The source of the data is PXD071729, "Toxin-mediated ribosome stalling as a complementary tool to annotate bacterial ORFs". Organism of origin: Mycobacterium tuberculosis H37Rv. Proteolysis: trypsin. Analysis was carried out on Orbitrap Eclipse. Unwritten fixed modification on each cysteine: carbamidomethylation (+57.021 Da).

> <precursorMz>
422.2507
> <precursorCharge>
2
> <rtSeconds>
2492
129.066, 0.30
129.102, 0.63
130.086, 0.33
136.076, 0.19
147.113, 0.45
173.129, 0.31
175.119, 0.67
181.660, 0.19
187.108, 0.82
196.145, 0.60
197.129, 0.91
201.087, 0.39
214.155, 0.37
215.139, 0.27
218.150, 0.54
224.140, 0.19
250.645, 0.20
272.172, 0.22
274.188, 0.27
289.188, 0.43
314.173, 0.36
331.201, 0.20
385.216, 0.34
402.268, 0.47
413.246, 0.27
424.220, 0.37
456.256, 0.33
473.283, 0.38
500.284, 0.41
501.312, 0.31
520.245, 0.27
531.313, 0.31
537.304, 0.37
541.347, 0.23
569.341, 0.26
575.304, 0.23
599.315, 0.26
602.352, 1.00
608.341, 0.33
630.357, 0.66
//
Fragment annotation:
147.11	y_1 +K
218.15	y_2 +A
289.19	y_3 +A
402.27	y_4 +L
531.31	y_5 +E
602.35	y_6 +A
129.10	y_1-18
130.09	y_1-17
224.14	b_2-18
424.22	b_4-18
537.30	b_5-18
608.34	b_6-18
214.16	a_2
413.25	parent-18(2+)
314.17	int IAE
Proposed peptides: {"QIAELAAK": "99%"}
PTMs: none | Elemental formula: C37H66N10O12 | Precursor mass error: +0.8 ppm | Source protein: NADPH-dependent FMN reductase-like domain-containing protein (Rv3054c, P95105) | Location: 25-32 | Taxon: Mycobacterium tuberculosis | Neutral mass: 842.487 Da | Residues the ladder does not order: Q1-I2